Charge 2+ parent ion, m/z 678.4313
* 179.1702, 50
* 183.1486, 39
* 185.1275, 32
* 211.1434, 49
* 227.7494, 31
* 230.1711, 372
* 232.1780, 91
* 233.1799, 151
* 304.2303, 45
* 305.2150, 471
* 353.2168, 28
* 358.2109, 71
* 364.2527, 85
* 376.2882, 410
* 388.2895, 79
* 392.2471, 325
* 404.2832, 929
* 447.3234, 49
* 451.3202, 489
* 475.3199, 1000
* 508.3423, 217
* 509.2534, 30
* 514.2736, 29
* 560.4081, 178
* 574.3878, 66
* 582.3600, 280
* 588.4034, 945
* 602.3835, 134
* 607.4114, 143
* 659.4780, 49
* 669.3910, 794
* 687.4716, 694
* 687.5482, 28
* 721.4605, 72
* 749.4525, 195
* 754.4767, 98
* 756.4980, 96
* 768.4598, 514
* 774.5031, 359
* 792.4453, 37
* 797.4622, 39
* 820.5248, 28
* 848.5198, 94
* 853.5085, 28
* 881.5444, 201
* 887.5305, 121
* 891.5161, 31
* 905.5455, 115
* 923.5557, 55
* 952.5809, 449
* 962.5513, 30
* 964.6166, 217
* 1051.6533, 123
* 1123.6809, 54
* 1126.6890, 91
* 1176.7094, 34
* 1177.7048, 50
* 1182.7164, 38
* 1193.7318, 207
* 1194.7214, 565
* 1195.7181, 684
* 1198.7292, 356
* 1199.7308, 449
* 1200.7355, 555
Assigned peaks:
y1 451.3202
y2 582.3600
y3 669.3910
y4 768.4598
y5 881.5444
y6 952.5809
b1 404.2832
b2 475.3199
b3 588.4034
b4 687.4716
b5 774.5031
b6 905.5455
b5-18 756.4980
b6-18 887.5305
a1 376.2882
a2 447.3234
a3 560.4081
a4 659.4780
internal AI 185.1275
cleaved tag 305.2150
Match: (+304.21)-VAIVSMK(+304.21), probability 99%
Mods: a TMTpro tag on the N-terminus and a TMTpro tag on K7 | Molecular formula: C49[13C]14H112N10[15N]4O15S | Theoretical neutral mass: 1354.8503 Da | Precursor mass error: -1.7 ppm | Explained intensity: 57% | Backbone bonds with an ion: 6 of 6 | Source protein: Bifunctional UDP-N-acetylglucosamine 2-epimerase/N-acetylmannosamine kinase (GNE, Q9Y223) | Location: 421-427 | Species: Homo sapiens | Observed mass: 1354.848 Da | Stretches of unproven order: none

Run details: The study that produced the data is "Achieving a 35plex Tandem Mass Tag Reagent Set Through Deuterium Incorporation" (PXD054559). The analysed material came from Homo sapiens. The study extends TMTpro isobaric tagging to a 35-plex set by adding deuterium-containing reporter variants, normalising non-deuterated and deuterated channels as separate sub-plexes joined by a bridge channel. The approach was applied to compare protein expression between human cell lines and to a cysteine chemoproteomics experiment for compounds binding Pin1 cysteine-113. Sample conditions: material: cells. Proteolytic enzyme: trypsin. Note that fragmentation was by HCD.